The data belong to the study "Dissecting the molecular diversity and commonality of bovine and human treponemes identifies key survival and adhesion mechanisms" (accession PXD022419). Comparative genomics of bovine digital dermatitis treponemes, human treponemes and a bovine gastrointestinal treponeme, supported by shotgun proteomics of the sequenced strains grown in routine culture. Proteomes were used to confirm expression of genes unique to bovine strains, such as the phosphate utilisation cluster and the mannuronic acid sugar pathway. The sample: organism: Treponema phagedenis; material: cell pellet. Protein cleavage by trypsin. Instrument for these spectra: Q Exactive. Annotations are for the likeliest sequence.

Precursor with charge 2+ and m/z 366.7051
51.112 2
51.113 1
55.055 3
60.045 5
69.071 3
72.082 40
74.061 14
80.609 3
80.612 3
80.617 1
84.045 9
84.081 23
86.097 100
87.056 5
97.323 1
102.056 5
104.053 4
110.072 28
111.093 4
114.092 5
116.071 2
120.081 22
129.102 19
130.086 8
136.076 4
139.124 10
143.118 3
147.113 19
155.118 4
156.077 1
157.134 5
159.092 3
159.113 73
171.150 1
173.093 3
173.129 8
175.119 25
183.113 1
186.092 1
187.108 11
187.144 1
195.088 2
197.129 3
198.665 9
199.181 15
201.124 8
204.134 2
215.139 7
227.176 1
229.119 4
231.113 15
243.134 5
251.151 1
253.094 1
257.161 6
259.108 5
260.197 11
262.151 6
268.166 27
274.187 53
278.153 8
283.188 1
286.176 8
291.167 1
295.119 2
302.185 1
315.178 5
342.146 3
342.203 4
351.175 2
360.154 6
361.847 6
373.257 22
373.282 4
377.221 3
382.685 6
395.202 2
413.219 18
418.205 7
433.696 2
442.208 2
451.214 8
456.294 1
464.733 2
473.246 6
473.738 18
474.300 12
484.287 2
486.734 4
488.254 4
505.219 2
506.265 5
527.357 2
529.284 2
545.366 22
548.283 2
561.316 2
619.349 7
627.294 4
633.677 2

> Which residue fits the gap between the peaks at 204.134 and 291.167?
Difference 87.033, in line with serine (S) (residue mass 87.032).

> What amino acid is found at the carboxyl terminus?
Lysine, K.

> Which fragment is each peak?
m/z 147.113: y1
m/z 204.134: y2
m/z 291.167: y3
m/z 548.283: y5
m/z 129.102: y1-H2O
m/z 130.086: y1-NH3
m/z 187.108: y2-NH3
m/z 173.093: y4-NH3++
m/z 157.134: a2
m/z 60.045: imm(S)
m/z 84.081: imm(K-NH3)
m/z 86.097: imm(L/I)
m/z 159.092: imm(W)

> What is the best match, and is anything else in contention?
1. ALWASGK | 95%